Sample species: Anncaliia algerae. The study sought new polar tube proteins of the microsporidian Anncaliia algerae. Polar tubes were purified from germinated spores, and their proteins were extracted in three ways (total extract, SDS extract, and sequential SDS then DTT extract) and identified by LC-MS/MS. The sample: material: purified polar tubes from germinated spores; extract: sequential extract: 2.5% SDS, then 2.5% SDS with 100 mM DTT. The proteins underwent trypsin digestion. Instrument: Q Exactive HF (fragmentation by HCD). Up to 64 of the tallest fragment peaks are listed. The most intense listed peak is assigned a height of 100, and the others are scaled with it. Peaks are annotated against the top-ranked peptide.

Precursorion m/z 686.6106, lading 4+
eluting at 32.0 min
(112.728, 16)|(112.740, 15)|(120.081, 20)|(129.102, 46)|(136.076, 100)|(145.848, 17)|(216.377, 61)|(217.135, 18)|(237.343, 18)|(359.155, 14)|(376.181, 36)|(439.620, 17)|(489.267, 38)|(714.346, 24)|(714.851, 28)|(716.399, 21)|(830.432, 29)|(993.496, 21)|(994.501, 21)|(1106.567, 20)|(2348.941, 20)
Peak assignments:
y3	376.181
y4	489.267
y6	716.399
y7	830.432
y8	993.496
y9	1106.567
b12++	714.346
y1-H2O	129.102
y3-NH3	359.155
Imm-Y	136.076
b12++ 13C	714.851
y8 13C	994.501
Ranked matches:
- EKVDLEEIKNNDPLLYNNIINDK: 90%
Calculated mass: 2742.4076 Da | Error: +2.1 ppm | Cleavages seen: 7 of 22 | Protein match: 40S ribosomal protein S8 (H312_01716, A0A059F1A0) | Location: 111-133 | Observed mass: 2742.413 Da | Order not shown by the fragments: E1-D12, P13-L14, N18-I19, N21-K23